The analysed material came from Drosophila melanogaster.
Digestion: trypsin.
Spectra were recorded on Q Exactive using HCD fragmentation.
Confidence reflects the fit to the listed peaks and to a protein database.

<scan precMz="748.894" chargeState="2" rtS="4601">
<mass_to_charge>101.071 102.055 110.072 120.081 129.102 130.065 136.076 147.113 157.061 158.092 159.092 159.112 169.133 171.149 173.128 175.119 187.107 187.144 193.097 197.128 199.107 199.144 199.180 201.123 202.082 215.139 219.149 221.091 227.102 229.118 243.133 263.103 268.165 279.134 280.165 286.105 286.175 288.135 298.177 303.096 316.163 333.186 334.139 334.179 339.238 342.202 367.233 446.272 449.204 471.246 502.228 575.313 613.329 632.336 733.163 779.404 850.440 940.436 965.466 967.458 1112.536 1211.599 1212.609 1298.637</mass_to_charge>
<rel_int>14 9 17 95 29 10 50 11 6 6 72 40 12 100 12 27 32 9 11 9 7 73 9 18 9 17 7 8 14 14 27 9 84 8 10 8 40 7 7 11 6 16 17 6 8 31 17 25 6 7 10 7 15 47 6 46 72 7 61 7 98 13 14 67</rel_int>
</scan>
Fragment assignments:
102.055	imm. E
120.081	imm. F
158.092	y1-NH3
159.112	internal VS-CO
171.149	a2
175.119	y1
187.107	internal VS
199.144	b2
215.139	internal EI-CO
243.133	internal EI
263.103	internal FD
268.165	b3-H2O
286.175	b3
316.163	y3-NH3
333.186	y3
334.139	internal FDA
367.233	b4-H2O
446.272	y4
449.204	internal SVFD
575.313	y5
632.336	y6
779.404	y7
850.440	y8
965.466	y9
1112.536	y10
1211.599	y11
1212.609	y11 isotope
1298.637	y12
Top hit: VVSVFDAFGEIGTR
Confidence: 0.99
Bonds covered: 11 of 13
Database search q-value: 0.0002
Protein match: Epidermal growth factor receptor pathway substrate clone 15, isoform A (Eps-15, Q9W111)
Taxon: Drosophila melanogaster
Precursor neutral mass: 1495.773 Da
Specificity: one end was not made by the enzyme
Residues whose order the peaks leave open: G12-T13